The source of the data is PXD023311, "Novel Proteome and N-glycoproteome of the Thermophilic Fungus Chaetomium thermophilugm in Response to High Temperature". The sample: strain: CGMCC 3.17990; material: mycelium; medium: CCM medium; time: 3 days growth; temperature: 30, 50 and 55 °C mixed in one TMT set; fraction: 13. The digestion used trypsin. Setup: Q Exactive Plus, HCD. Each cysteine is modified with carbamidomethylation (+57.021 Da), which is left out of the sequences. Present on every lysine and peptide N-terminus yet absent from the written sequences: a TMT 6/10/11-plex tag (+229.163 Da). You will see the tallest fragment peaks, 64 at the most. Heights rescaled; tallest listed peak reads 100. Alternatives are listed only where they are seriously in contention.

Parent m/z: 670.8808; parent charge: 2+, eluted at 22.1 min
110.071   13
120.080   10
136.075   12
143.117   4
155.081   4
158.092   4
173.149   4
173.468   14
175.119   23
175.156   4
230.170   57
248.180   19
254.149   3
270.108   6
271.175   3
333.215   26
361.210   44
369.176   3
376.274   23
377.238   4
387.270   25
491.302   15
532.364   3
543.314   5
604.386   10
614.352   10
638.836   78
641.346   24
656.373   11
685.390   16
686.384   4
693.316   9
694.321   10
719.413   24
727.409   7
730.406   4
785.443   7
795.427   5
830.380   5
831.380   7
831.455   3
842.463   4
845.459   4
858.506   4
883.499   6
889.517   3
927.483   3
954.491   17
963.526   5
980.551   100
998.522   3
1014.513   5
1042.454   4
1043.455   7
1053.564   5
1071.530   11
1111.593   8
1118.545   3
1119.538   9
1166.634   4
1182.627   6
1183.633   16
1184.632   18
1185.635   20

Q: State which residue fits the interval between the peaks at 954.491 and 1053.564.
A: The match is valine (V): gap 99.073, residue mass 99.068.

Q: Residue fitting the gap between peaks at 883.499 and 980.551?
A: The spacing comes out at 97.052. That corresponds to proline (P), residue mass 97.053.

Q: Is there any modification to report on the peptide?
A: No modification to report.

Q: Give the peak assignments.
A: 175.12 (y1); 387.27 (y3); 656.37 (y6); 727.41 (y7); 883.50 (y9); 980.55 (y10); 361.21 (b1); 614.35 (b4); 685.39 (b5); 954.49 (b8); 1053.56 (b9); 1166.63 (b10); 158.09 (y1-NH3); 271.18 (y2-NH3); 963.53 (y10-NH3); 333.22 (a1); 254.15 (internal PGV); 270.11 (internal PGD); 369.18 (internal PGDV); 230.17 (tag ion)

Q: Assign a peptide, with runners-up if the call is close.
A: MPGVAPGDVLR
Chance of being right: 99%

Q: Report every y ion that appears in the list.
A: y1, y3, y6, y7, y9 and y10.